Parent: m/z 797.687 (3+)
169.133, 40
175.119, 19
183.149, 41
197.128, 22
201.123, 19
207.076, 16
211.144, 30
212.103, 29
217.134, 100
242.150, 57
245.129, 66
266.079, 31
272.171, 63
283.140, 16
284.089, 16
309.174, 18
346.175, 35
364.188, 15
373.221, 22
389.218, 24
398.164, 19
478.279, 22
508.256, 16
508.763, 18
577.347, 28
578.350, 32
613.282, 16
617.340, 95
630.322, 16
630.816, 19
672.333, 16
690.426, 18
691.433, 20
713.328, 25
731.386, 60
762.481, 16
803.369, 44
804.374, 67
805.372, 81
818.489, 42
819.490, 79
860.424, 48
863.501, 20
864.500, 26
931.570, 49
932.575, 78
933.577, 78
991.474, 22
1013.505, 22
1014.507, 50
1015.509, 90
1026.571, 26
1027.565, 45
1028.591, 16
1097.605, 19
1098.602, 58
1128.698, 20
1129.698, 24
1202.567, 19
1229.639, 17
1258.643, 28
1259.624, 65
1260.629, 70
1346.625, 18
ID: IQFFGEC[Carbamidomethyl]YSGPNMENPFTPR, almost certain
Molecular formula: C107H151N27O32S2
Monoisotopic mass: 2390.0460 Da
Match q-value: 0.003
From protein: Lysozyme (NEMVEDRAFT_v1g242983, A7S5E7)
Position in protein: 116-135
Protein's organism: Nematostella vectensis
Precursor neutral mass: 2390.039 Da
Order taken from the database: I1-Q2, F4-Y8, S9-G10, P11-N12, P16-F17
Fragment ions: 175.119: y1, 242.150: b2, 272.171: y2, 309.174: y5++, 373.221: y3, 389.218: b3, 617.340: y5, 731.386: y6, 860.424: y7, 991.474: y8, 1202.567: y10, 1346.625: y12

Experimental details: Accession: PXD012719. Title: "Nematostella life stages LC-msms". The sample was taken from Nematostella vectensis. Digestion of the proteins employed trypsin. The peptide ions were fragmented by HCD; the mass spectrometer was Q Exactive.